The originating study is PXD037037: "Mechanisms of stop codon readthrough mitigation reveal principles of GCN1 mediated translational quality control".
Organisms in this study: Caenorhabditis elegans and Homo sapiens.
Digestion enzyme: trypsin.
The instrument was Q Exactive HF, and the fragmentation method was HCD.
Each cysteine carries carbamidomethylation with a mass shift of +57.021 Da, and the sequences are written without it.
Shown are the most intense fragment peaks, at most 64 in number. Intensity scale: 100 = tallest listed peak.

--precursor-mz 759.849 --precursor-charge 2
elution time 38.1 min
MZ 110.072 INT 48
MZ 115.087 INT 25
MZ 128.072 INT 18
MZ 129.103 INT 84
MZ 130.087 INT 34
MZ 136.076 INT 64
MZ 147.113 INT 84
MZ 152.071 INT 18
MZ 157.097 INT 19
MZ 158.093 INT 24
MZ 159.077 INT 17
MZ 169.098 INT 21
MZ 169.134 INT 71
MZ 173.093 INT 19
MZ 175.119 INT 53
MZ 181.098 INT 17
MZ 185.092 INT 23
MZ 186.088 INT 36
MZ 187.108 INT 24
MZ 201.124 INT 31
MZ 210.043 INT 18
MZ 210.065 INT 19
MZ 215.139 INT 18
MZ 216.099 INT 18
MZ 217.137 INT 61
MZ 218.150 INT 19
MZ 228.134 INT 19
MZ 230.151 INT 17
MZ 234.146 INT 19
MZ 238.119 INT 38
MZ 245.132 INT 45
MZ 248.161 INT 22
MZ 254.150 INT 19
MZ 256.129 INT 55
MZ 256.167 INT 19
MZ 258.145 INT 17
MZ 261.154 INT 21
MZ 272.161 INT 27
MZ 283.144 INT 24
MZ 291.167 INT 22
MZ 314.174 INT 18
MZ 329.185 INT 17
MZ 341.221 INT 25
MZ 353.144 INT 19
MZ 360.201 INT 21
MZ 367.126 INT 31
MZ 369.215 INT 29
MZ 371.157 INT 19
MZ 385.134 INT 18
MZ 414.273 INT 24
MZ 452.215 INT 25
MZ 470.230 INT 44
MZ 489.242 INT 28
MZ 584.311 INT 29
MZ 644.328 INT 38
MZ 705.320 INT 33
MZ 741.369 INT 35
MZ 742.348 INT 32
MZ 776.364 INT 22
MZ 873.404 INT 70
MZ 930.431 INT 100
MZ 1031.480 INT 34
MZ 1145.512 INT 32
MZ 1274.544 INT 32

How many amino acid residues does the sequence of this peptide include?
Length: 14 residues.

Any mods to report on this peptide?
No, nothing to report.

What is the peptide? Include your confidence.
LMENTGPASEEGQR - 0.99

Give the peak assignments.
175.12 y1; 360.20 y3; 489.24 y4; 705.32 y6; 776.36 y7; 873.40 y8; 930.43 y9; 1031.48 y10; 1145.51 y11; 1274.54 y12; 245.13 b2; 158.09 y1-NH3; 217.14 a2; 238.12 TGP-H2O internal; 256.13 TGP internal